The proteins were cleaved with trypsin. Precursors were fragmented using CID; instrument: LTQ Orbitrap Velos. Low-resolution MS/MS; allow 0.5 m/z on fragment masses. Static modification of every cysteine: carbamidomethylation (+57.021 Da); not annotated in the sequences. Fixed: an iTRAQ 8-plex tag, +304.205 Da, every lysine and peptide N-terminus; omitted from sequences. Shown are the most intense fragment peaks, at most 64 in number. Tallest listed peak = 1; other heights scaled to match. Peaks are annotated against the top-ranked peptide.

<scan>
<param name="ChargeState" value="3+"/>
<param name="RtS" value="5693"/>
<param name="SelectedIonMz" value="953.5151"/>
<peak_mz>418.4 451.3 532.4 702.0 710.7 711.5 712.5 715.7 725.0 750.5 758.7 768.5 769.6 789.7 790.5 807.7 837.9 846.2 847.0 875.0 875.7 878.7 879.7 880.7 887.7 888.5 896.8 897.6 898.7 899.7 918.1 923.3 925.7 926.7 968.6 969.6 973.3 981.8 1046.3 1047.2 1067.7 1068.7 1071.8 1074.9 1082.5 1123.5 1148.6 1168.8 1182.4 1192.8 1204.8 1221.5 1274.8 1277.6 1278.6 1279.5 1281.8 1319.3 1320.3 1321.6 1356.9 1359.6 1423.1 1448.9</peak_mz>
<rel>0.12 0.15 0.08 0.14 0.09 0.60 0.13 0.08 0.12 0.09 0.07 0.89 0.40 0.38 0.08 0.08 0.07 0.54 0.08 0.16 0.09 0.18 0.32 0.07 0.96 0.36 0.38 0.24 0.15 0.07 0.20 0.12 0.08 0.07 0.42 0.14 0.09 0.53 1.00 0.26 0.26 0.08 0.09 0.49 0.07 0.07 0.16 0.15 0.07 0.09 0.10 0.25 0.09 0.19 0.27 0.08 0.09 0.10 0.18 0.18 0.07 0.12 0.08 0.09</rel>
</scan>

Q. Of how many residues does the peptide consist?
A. The peptide is 21 residues long.

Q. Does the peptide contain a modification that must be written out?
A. Negative.

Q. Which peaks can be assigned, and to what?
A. y(1) +K at 451.3; y(3) +PY at 711.5; y(4) +G at 768.5; y(6) +AE at 968.6; y(7) +V at 1067.7; y(8) +T at 1168.8; y(9) +L at 1281.8; y(20) 2+ at 1221.5; b(1) +L at 418.4; b(8) at 1148.6; b(11) +NSV at 1448.9; b(11) 2+ at 725.0; b(12) 2+ +E at 789.7; b(13) 2+ +L at 846.2; b(14) 2+ +T at 896.8; b(16) 2+ +VA at 981.8; b(17) 2+ +E at 1046.3; b(18) 2+ +G at 1074.9; b(19) 2+ +P at 1123.5; b(20) 2+ +Y at 1204.8; y(4)-H2O at 750.5; b(14)-H2O 2+ at 887.7; y(3) M+1 at 712.5; y(4) M+1 at 769.6; y(6) M+1 at 969.6; y(7) M+1 at 1068.7

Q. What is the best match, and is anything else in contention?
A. LSISGRDDNSVELTVAEGPYK 0.99

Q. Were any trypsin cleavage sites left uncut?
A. Count: 1. Location: after R6.